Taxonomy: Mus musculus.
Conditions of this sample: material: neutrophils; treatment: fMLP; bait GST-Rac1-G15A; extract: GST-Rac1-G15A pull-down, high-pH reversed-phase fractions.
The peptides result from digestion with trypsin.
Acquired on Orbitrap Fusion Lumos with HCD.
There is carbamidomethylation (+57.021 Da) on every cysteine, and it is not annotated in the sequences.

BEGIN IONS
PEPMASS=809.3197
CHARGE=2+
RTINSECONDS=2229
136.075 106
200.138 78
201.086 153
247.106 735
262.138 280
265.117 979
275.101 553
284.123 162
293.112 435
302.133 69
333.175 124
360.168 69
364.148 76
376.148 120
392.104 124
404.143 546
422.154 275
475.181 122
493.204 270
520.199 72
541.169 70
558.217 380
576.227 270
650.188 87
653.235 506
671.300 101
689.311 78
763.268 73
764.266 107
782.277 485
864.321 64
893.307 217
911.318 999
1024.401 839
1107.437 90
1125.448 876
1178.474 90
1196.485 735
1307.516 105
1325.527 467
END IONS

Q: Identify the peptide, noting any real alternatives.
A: {"EYEATLEECCAKD": "99%"}

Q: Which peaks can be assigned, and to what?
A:
  262.14 y2
  333.18 y3
  493.20 y4
  653.24 y5
  782.28 y6
  911.32 y7
  1024.40 y8
  1196.49 y10
  1325.53 y11
  293.11 b2
  422.15 b3
  764.27 y6-H2O
  893.31 y7-H2O
  1178.47 y10-H2O
  1307.52 y11-H2O
  275.10 b2-H2O
  404.14 b3-H2O
  475.18 b4-H2O
  576.23 b5-H2O
  689.31 b6-H2O
  265.12 a2
  200.14 AK internal
  201.09 EA internal
  284.12 EAT-H2O internal
  302.13 EAT internal
  360.17 CAK internal
  364.15 YEA internal
  392.10 CCA internal
  520.20 CCAK internal
  136.08 immonium Y

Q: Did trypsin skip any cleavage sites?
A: missed=1; after K12.

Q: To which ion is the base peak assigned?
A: The peak at m/z 911.318 is the ion y7, which here means the last 7 residues (EECCAKD), charge 1+.

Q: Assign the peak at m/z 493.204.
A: The ion y4 gives the peak at m/z 493.204; it corresponds to the last 4 residues (CAKD), charge 1+.